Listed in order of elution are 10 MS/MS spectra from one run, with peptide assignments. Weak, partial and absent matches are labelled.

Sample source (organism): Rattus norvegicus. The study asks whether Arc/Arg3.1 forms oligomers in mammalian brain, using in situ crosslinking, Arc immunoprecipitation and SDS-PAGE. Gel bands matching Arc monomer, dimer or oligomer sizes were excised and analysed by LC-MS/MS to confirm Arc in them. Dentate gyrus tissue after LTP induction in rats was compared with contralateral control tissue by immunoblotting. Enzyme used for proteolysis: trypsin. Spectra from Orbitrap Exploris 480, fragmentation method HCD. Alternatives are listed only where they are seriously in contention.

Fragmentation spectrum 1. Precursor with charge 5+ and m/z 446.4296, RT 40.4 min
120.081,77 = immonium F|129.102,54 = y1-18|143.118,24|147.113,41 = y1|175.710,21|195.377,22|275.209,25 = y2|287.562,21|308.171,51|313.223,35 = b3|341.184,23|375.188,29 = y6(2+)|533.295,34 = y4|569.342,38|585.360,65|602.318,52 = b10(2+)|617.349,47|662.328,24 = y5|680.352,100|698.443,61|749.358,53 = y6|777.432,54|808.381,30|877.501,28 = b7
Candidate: KLALQWHPDNFQSEEEKK via the M+1 peak
Estimated confidence: 90%
Alternatives: none found
Intensity explained: 45% | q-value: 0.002

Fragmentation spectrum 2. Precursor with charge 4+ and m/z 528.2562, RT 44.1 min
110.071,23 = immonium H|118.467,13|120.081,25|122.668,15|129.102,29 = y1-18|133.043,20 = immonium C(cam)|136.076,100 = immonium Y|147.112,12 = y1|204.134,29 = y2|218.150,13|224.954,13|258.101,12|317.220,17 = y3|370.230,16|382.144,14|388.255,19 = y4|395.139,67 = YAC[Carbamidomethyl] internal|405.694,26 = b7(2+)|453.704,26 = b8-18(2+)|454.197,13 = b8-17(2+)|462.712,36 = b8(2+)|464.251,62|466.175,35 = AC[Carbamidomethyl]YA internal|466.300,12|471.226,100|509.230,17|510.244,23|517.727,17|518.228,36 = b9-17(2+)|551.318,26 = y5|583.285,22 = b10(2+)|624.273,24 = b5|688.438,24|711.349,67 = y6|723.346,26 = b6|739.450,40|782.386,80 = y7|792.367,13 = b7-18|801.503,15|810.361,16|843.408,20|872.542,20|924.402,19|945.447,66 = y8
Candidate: KDH[Carbamidomethyl]ADVSNQLYAC[Carbamidomethyl]YAIGK
Estimated confidence: 20%
Alternatives: [Carbamidomethyl]-KDHADVSNQLYAC[Carbamidomethyl]YAIGK (confidence 15%); K[Carbamidomethyl]DHADVSNQLYAC[Carbamidomethyl]YAIGK (confidence 15%); KD[Carbamidomethyl]HADVSNQLYAC[Carbamidomethyl]YAIGK (confidence 10%); anything else (confidence 40%)
The doubt is over which residue is modified.

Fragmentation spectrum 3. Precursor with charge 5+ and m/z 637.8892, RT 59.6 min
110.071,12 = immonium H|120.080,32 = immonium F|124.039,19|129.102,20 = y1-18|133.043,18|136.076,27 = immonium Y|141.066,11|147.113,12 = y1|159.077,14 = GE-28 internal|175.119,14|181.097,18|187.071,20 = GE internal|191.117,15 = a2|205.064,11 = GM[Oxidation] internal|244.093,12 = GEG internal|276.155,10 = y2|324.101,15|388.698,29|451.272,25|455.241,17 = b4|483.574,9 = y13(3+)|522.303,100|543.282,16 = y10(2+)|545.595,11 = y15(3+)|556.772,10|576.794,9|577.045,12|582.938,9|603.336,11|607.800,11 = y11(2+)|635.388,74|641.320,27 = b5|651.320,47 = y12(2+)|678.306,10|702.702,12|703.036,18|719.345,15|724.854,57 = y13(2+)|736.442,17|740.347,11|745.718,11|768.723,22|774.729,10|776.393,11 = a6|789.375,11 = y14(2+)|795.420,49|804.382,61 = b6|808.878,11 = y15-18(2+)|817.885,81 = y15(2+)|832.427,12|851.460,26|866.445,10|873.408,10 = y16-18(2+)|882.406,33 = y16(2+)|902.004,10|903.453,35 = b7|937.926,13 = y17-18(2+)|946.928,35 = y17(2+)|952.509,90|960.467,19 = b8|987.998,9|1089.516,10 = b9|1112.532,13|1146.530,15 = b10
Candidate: AFVHWYVGEGM[Oxidation]EEGEFSEAREDT[Dehydrated]AALEK
Estimated confidence: 40%
Alternatives: AFVHWYVGEGM[Oxidation]EEGEFSEARED[Dehydrated]TAALEK (confidence 25%); AFVHWYVGEGM[Oxidation]EEGEFSEARE[Dehydrated]DTAALEK (confidence 15%); anything else (confidence 20%)
The doubt is over which residue is modified.

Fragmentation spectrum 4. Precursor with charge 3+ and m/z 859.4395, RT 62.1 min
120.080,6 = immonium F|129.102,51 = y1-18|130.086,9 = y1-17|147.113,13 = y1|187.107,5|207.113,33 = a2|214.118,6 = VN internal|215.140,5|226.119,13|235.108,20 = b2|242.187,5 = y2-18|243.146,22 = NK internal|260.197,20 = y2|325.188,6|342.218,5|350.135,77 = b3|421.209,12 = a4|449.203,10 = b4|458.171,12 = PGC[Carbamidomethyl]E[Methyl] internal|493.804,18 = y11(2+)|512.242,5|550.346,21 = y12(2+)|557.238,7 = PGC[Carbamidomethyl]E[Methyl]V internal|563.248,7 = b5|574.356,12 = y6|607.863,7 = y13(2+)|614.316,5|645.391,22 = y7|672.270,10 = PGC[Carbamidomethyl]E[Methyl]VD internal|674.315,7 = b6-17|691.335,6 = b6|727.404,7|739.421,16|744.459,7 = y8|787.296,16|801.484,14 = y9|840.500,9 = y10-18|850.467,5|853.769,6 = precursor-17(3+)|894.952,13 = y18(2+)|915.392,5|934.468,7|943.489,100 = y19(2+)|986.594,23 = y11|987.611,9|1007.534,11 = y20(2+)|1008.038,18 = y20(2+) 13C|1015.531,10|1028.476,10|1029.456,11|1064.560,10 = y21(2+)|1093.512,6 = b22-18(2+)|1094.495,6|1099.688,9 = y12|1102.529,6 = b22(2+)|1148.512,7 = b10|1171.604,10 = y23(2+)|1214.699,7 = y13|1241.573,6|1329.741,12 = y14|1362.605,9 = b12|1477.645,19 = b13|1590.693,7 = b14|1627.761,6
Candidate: SFDVNKPGC[Carbamidomethyl]E[Methyl]VDDLKGGVAGGSILK
Estimated confidence: 85%
Alternatives: anything else (confidence 15%)
Intensity explained: 82% | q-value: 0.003

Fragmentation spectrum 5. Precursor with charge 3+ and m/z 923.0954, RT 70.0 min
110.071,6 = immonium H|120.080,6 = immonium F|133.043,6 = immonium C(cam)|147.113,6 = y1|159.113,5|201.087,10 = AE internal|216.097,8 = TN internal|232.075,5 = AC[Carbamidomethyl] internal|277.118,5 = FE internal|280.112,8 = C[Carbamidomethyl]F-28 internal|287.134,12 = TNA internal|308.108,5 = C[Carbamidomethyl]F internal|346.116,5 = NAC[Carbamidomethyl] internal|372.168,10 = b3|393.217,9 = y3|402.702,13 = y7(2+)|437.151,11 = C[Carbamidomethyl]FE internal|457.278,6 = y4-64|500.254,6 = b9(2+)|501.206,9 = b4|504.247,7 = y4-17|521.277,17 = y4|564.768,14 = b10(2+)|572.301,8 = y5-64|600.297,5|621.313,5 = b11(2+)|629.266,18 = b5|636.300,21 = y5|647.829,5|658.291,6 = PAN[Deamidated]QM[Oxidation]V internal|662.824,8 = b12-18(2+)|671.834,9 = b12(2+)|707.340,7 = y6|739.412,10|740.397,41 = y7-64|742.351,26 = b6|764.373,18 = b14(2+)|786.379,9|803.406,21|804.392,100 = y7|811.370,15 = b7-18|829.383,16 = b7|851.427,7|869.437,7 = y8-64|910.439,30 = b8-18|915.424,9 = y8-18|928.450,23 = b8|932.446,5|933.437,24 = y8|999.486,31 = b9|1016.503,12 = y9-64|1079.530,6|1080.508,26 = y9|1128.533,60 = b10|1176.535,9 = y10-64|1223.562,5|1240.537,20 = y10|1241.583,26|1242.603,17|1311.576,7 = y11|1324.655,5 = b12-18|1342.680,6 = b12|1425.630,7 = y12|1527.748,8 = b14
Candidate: AYHEQLSVAEITNAC[Carbamidomethyl]FEPAN[Deamidated]QM[Oxidation]VK
Estimated confidence: 98%
Alternatives: none found
Intensity explained: 86%

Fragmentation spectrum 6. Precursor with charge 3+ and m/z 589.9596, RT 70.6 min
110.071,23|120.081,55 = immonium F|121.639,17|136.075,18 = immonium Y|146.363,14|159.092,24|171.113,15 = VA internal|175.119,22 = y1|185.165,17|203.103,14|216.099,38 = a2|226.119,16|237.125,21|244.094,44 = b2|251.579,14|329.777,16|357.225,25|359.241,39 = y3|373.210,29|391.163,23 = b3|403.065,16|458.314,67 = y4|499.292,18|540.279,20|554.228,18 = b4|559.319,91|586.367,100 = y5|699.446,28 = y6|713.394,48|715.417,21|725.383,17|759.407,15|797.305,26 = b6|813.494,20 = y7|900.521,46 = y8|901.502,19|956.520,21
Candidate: [Carbamidomethyl]-GEFYNEASNLQVAIR
Estimated confidence: 65%
Alternatives: GE[Carbamidomethyl]FYNEASNLQVAIR (confidence 5%); anything else (confidence 30%)
The doubt is over which residue is modified.

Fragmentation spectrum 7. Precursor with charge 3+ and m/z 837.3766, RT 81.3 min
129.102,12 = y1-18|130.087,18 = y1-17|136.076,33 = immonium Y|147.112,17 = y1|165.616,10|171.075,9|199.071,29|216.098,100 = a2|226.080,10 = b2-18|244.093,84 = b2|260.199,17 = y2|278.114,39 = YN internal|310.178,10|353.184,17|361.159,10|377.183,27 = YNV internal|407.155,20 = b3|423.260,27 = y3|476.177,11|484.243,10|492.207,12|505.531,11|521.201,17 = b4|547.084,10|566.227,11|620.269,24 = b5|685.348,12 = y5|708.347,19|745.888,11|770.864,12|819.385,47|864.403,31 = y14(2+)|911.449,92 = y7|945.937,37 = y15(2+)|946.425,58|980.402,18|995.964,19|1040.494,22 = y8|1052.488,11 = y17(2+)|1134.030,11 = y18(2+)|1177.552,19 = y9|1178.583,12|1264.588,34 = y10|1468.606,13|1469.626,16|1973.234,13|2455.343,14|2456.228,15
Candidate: [Carbamidomethyl]-GEYNVYSTFQSHEPEFDYLK
Estimated confidence: 65%
Alternatives: GE[Carbamidomethyl]YNVYSTFQSHEPEFDYLK (confidence 5%); anything else (confidence 30%)
The doubt is over which residue is modified.

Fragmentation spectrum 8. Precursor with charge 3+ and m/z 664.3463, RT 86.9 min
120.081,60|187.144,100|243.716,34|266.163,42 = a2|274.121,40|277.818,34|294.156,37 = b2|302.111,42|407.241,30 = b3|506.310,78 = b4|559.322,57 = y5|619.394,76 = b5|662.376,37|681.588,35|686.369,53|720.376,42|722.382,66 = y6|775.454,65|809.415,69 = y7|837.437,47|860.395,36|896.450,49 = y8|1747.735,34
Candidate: H[Carbamidomethyl]VLVILTDM[Oxidation]SSYAEALR
Estimated confidence: 45%
Alternatives: [Carbamidomethyl]-HVLVILTDM[Oxidation]SSYAEALR (confidence 30%); anything else (confidence 25%)
The doubt is over which residue is modified.

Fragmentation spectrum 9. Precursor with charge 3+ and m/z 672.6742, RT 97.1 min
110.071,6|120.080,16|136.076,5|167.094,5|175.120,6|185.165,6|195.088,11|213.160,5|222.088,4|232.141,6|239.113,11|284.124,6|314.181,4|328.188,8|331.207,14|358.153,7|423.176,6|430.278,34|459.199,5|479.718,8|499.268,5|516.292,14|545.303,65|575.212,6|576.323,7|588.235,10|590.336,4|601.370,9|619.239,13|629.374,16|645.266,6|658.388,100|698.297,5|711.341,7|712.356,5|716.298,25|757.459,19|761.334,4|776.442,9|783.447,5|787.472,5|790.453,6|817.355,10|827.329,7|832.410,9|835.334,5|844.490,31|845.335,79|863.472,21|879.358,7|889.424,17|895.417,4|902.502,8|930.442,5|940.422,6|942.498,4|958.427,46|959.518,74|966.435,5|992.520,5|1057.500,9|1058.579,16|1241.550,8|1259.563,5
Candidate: none found

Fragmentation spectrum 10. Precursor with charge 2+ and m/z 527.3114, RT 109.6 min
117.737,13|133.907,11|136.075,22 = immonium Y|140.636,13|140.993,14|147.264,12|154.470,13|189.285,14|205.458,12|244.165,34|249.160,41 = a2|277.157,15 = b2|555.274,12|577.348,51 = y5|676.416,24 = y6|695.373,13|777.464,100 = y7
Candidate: YLTVAAIFR
Estimated confidence: 60%
Alternatives: anything else (confidence 40%)